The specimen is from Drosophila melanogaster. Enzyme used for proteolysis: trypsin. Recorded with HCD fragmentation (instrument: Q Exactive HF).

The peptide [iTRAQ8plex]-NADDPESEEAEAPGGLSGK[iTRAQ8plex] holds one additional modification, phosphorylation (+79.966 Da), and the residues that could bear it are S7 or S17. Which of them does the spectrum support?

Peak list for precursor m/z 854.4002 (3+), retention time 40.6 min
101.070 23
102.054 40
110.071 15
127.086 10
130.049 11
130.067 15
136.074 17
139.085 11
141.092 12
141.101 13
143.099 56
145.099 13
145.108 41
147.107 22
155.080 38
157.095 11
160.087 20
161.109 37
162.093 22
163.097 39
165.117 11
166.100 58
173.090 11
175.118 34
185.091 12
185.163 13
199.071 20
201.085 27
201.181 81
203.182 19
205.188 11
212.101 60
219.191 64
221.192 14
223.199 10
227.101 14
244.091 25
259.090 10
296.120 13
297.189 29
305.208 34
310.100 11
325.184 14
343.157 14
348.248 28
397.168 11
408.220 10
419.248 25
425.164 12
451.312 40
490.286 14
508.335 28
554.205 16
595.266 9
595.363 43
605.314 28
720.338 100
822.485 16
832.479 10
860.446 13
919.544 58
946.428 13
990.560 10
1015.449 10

The site is S7: [iTRAQ8plex]-NADDPES[Phospho]EEAEAPGGLSGK[iTRAQ8plex]. Ion evidence (y3 at 595.363, y6 at 822.485 and y7 at 919.544) fits S7, not S17.

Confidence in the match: confident
Matched peaks: 720.338 b4, 212.101 internal-PGG, 919.544 y7, 595.363 y3, 451.312 y1, 102.054 Imm-E, 305.208 cleaved tag, 605.314 b3, 508.335 y2, 419.248 b1, 822.485 y6, 490.286 b2, 325.184 internal-PGGL, 946.428 b6, 1015.449 b7-H3PO4, 990.560 y8